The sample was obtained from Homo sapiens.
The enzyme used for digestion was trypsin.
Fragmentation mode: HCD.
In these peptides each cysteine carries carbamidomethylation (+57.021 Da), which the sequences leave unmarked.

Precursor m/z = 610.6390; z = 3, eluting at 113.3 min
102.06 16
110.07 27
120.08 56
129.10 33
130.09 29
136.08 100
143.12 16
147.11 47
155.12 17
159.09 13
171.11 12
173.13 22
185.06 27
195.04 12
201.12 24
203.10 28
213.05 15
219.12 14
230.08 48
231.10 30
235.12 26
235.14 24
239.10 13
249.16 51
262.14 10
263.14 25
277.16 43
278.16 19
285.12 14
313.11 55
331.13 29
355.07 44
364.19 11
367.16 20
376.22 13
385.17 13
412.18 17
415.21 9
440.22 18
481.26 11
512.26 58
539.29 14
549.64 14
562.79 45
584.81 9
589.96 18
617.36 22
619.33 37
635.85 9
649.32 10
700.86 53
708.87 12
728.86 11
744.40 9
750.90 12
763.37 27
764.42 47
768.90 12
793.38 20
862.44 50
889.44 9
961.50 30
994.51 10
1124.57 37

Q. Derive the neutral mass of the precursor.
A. A neutral mass of 1828.895 Da follows from (m/z − 1.00728) × 3.

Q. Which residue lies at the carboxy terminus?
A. It is lysine (K).

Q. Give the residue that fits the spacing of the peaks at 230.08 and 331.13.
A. A residue mass of 101.05, that of threonine (T), matches the observed gap of 101.05.

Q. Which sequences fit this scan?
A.
  DNTVYLYVVNHPHMK - 0.99

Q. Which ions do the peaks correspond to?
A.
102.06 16 n/a
110.07 27 imm. H
120.08 56 n/a
129.10 33 y1-H2O
130.09 29 y1-NH3
136.08 100 imm. Y
143.12 16 n/a
147.11 47 y1
155.12 17 n/a
159.09 13 n/a
171.11 12 n/a
173.13 22 int TV-CO
185.06 27 n/a
195.04 12 n/a
201.12 24 int TV
203.10 28 n/a
213.05 15 b2-NH3
219.12 14 n/a
230.08 48 b2
231.10 30 n/a
235.12 26 int HP
235.14 24 int VY-CO
239.10 13 n/a
249.16 51 int YL-CO
262.14 10 n/a
263.14 25 int VY
277.16 43 int YL
278.16 19 y2
285.12 14 n/a
313.11 55 b3-H2O
331.13 29 b3
355.07 44 n/a
364.19 11 int TVY
367.16 20 n/a
376.22 13 int VYL
385.17 13 n/a
412.18 17 b4-H2O
415.21 9 y3
440.22 18 int YLY
481.26 11 y8^2
512.26 58 y4
539.29 14 int VYLY
549.64 14 n/a
562.79 45 y9^2
584.81 9 n/a
589.96 18 n/a
617.36 22 n/a
619.33 37 y10^2
635.85 9 n/a
649.32 10 y5
700.86 53 y11^2
708.87 12 n/a
728.86 11 n/a
744.40 9 n/a
750.90 12 n/a
763.37 27 y6
764.42 47 n/a
768.90 12 n/a
793.38 20 n/a
862.44 50 y7
889.44 9 n/a
961.50 30 y8
994.51 10 n/a
1124.57 37 y9

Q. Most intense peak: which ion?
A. At m/z 136.08 the ion is imm. Y, which denotes the immonium ion of tyrosine.

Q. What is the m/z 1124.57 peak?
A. m/z 1124.57 is labelled y9, which refers to the last 9 residues (YVVNHPHMK), charge 1+.

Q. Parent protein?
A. Serum paraoxonase/lactonase 3 (PON3, Q15166), residues 123 to 137.